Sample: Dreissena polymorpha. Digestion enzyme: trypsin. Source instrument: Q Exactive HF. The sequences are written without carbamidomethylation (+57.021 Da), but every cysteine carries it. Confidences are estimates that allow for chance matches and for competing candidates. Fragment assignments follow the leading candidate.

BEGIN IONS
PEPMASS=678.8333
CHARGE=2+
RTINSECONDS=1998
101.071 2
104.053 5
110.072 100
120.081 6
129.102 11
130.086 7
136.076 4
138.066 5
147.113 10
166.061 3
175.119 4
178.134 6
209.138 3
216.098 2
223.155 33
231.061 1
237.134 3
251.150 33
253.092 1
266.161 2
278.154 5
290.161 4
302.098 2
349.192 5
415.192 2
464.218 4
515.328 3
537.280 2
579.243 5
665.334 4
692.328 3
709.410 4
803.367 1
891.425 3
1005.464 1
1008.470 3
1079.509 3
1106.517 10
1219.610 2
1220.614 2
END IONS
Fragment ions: [(147.113, "y1"), (278.154, "y2"), (349.192, "y3"), (464.218, "y4"), (579.243, "y5"), (692.328, "y6"), (891.425, "y8"), (1005.464, "y9"), (1106.517, "y10"), (1219.610, "y11"), (251.150, "b2"), (537.280, "b5"), (665.334, "b6"), (1008.470, "b9"), (1079.509, "b10"), (129.102, "y1-H2O"), (130.086, "y1-NH3"), (803.367, "y7-NH3"), (223.155, "a2"), (216.098, "internal-TN"), (231.061, "internal-DD"), (302.098, "internal-DDA"), (415.192, "internal-TNAQ"), (101.071, "Q immonium"), (104.053, "M immonium"), (110.072, "H immonium"), (1220.614, "y11 isotope")]
Leading candidate: HLTNAQIDDAMK
Conf.: firm, 99%
Modified residues: none
Formula: C56H93N17O20S
Calculated monoisotopic mass: 1355.6503 Da
Share of listed intensity explained: 85%
Bond coverage: 11 of 11
Precursor neutral mass: 1355.652 Da